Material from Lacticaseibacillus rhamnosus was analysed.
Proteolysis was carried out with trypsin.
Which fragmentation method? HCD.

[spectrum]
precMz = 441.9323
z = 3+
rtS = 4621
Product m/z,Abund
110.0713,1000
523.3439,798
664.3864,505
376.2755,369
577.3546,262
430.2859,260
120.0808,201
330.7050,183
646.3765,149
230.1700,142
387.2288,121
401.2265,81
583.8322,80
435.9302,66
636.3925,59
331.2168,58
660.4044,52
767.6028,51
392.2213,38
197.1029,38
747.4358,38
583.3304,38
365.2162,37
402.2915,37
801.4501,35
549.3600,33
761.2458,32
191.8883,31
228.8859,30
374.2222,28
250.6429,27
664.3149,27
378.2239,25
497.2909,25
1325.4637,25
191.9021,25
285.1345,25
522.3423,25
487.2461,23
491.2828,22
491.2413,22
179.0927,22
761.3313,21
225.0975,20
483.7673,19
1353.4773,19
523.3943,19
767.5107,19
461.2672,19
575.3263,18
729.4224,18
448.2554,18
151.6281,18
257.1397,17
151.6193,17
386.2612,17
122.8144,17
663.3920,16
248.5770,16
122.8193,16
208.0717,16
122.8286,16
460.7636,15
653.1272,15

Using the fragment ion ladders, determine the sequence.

Converting the precursor at m/z 441.9323 (3+) to neutral mass gives 1322.775 Da.

y series | from C-terminus | start H2O + H+ (19.018):
y1 376.2755: +357.2577 = K(+229.16)
y2 523.3439: +147.0684 = F
y3 660.4044: +137.0605 = H
y4 747.4358: +87.0314 = S
Taking the last y ion from MH+ leaves 576.35 = residues not identified by this step

Start at 1.007 (a proton) and follow the b series from the N-terminus:
b1 331.2168: +330.2095 = T with the terminal +229.16
b2 430.2859: +99.0691 = V
b3 577.3546: +147.0687 = F
b4 664.3864: +87.0318 = S
b5 801.4501: +137.0637 = H
What remains between the final b ion and the whole peptide (MH+, less water)? 504.32 = a gap (could be F + K(+229.16), in either order)

Peptide: (tmt)-TVFSHFK(tmt) | calculated mass: 1322.775 Da.

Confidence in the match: 99%
Interpreted peaks: Imm-H at 110.0713, Imm-F at 120.0808, int. SH-28 at 197.1029, int. SH at 225.0975, tag ion at 230.1700, int. HF-28 at 257.1397, int. HF at 285.1345, y3^2+ at 330.7050, b1 at 331.2168, y4-18^2+ at 365.2162, y4^2+ at 374.2222, y1 at 376.2755, b5-18^2+ at 392.2213, b5^2+ at 401.2265, a2 at 402.2915, b2 at 430.2859, precursor-18^3+ at 435.9302, y6^2+ at 497.2909, y2 at 523.3439, a3 at 549.3600, b3 at 577.3546, a4 at 636.3925, b4-18 at 646.3765, y3 at 660.4044, b4 at 664.3864, y4-18 at 729.4224, y4 at 747.4358, b5 at 801.4501